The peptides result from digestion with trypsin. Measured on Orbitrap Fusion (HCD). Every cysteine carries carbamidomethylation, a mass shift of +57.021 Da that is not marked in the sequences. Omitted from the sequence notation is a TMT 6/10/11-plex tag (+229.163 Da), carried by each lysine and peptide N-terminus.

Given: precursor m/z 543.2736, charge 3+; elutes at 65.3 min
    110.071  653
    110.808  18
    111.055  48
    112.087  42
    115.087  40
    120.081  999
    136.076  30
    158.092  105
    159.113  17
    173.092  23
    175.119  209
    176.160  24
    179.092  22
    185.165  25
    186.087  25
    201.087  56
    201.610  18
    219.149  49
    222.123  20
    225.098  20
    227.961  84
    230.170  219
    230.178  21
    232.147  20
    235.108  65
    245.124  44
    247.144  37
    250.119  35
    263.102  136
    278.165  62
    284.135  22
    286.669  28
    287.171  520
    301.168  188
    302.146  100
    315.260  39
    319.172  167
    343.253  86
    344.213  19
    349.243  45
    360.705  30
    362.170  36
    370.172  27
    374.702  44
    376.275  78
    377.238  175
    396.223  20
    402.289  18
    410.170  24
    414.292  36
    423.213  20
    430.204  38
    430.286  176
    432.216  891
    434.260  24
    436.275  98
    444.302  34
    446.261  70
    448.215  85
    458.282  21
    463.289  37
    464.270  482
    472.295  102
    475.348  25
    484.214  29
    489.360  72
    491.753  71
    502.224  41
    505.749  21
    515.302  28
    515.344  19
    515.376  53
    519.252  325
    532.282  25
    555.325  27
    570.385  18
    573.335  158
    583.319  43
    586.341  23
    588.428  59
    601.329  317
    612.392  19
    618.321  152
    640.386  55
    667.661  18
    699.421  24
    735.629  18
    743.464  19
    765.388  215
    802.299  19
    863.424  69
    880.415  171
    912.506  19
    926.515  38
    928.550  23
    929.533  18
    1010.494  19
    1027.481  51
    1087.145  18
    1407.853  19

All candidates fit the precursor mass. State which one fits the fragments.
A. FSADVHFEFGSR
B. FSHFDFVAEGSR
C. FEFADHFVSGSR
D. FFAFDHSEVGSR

Answer: B

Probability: 0.99
Labelled peaks: 120.081 (imm. F), 432.216 (b5++), 110.071 (imm. H), 464.270 (b2), 519.252 (y5), 601.329 (b3), 230.170 (whole tag), 765.388 (y7), 175.119 (y1), 301.168 (b3++), 377.238 (b1), 880.415 (y8), 319.172 (y3), 573.335 (a3), 618.321 (y6), 263.102 (internal FD), 158.092 (y1-NH3), 302.146 (y3-NH3), 436.275 (a2), 448.215 (y4), 446.261 (b2-H2O), 863.424 (b5), 235.108 (internal FD-CO), 201.087 (internal AE), 1027.481 (y9), 219.149 (internal FV-CO), 349.243 (a1), 245.124 (y2-NH3), 374.702 (b4++), 583.319 (b3-H2O), 112.087 (imm. R-NH3), 502.224 (y5-NH3), 430.204 (y4-H2O), 247.144 (internal FV), 362.170 (internal DFV), 410.170 (internal FDF), 173.092 (internal AE-CO), 505.749 (b6++), 225.098 (internal SH), 423.213 (b5-H2O++), 1010.494 (b6)